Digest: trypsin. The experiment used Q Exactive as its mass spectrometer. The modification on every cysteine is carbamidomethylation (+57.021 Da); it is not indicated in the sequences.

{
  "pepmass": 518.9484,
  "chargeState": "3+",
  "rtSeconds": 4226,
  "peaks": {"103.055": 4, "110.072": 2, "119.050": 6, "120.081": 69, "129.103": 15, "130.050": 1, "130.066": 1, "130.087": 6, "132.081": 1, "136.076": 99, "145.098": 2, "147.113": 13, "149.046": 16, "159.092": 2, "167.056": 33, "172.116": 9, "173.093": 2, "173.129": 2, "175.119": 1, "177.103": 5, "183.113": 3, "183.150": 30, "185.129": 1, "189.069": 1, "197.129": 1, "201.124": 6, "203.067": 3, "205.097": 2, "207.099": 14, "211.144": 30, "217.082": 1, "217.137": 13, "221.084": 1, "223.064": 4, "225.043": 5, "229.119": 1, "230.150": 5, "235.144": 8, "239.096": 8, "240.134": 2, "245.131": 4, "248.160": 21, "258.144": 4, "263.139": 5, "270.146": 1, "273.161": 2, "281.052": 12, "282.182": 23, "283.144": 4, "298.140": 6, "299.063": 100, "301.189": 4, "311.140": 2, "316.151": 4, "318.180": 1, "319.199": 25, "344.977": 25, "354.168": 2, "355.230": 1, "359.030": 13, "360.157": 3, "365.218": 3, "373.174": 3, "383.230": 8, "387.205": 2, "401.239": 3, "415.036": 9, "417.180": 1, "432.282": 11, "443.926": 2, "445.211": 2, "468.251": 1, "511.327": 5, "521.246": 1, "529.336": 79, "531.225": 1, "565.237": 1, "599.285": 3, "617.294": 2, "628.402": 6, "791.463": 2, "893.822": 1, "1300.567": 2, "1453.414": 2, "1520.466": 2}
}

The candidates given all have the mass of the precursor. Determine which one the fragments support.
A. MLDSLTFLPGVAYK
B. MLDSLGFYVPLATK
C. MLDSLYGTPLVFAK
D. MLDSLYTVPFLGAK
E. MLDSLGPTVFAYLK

B, peptide MLDSLGFYVPLATK. The counts of b and y ions that match are 3 for A, 10 for B, 5 for C, 3 for D and 4 for E.

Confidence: 0.99
Fragment matches: Imm-F 120.081, y1-H2O+ 129.103, y1-NH3+ 130.087, Imm-Y 136.076, int(AT-CO) 145.098, y1+ 147.113, int(AT) 173.093, int(SL-CO) 173.129, int(GF-CO) 177.103, int(SL-H2O) 183.113, int(PL-CO) 183.150, int(LA) 185.129, int(VP) 197.129, int(SL) 201.124, int(DS) 203.067, int(GF) 205.097, int(PL) 211.144, a2+ 217.137, int(LD) 229.119, y2-H2O+ 230.150, int(YV-CO) 235.144, int(SLG-H2O) 240.134, b2+ 245.131, y2+ 248.160, int(SLG) 258.144, int(YV) 263.139, int(PLA) 282.182, int(FY-CO) 283.144, int(LDS-H2O) 298.140, y3-H2O+ 301.189, int(FY) 311.140, int(LDS) 316.151, int(LGF) 318.180, y3+ 319.199, b3+ 360.157, int(DSLG) 373.174, int(PLAT) 383.230, y4+ 432.282, y5-H2O+ 511.327, y5+ 529.336, b6-H2O+ 599.285, b6+ 617.294, y6+ 628.402, y7+ 791.463